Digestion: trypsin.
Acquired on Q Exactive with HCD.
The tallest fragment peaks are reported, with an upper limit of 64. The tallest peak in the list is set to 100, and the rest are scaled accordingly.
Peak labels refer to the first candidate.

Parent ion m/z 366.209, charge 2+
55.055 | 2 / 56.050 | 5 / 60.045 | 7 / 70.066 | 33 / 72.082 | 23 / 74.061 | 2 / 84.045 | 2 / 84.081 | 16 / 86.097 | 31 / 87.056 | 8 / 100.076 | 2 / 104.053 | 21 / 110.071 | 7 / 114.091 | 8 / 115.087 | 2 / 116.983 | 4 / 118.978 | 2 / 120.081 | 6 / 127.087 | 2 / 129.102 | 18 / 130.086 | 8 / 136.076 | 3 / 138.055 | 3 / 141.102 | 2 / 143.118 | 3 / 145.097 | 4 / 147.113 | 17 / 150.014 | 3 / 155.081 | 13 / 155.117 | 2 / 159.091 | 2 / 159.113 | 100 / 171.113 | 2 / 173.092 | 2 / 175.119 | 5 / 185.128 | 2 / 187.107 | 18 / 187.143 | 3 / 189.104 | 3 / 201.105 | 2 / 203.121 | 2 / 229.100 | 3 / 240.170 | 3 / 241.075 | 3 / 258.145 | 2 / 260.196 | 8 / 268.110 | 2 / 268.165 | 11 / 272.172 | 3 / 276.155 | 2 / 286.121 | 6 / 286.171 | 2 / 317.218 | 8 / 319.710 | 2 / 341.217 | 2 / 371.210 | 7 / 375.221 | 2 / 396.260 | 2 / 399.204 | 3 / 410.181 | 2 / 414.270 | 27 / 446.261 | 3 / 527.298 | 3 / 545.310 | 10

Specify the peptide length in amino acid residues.
Peptide length = 7 residues.

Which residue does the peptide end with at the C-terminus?
Lysine, symbol K.

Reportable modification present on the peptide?
None.

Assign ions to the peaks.
mz,ion
147.113,y1+
260.196,y2+
317.218,y3+
414.270,y4+
545.310,y5+
187.107,b2+
129.102,y1-H2O+
130.086,y1-NH3+
396.260,y4-H2O+
60.045,a1+
159.113,a2+
127.087,internal PG-CO
143.118,internal GL-CO
155.081,internal PG
171.113,internal GL
201.105,internal MP-CO
229.100,internal MP
268.165,internal PGL
286.121,internal MPG
399.204,internal MPGL
70.066,Imm-P
72.082,Imm-V
84.081,Imm-K-NH3
86.097,Imm-L/I
104.053,Imm-M

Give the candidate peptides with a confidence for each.
SVMPGLK (0.99)

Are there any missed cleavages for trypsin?
Missed cleavages: none.